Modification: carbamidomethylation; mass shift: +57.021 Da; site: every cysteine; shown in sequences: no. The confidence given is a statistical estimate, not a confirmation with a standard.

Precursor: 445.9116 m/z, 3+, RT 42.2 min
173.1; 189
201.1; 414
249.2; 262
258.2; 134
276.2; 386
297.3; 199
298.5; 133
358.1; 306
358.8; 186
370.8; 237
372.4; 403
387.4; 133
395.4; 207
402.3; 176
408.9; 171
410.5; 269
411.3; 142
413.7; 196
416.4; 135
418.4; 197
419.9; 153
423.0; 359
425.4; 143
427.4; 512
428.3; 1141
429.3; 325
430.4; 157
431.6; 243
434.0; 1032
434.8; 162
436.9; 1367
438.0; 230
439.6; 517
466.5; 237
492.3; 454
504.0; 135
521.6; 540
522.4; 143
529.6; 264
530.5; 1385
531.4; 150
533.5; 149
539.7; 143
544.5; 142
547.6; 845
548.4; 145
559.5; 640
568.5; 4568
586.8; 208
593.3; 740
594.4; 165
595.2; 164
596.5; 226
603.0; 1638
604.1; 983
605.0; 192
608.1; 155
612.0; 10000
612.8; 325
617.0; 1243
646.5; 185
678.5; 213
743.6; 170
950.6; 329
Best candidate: ISGKPLFTSEEK
Estimated probability: 0.99
Elemental formula: C60H98N14O20; Theoretical neutral mass: 1334.7082 Da; Intensity explained: 55%; Observed mass: 1334.713 Da; Order not fixed by the main ion series: G3-K4, E11-K12
Fragment ions: 201.1 b2; 276.2 y2; 370.8 y6^2+; 372.4 b7^2+; 423.0 b8^2+; 427.4 y7^2+; 466.5 b9^2+; 492.3 y4; 568.5 y10^2+; 593.3 y5; 594.4 y5 M+1; 596.5 b6; 603.0 y11-18^2+; 612.0 y11^2+; 950.6 y8

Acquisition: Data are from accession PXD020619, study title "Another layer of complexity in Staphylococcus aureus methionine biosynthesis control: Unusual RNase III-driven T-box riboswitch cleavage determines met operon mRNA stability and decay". Source organism: Staphylococcus aureus subsp. aureus str. Newman. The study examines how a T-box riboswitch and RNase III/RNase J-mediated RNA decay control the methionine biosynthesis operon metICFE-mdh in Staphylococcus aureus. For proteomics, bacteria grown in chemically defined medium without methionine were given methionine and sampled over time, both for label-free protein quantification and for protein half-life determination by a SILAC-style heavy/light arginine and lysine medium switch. Peptides were produced with trypsin as the protease. Note that fragmentation was by CID. Fragments were measured at unit resolution, so match them within 0.5 m/z.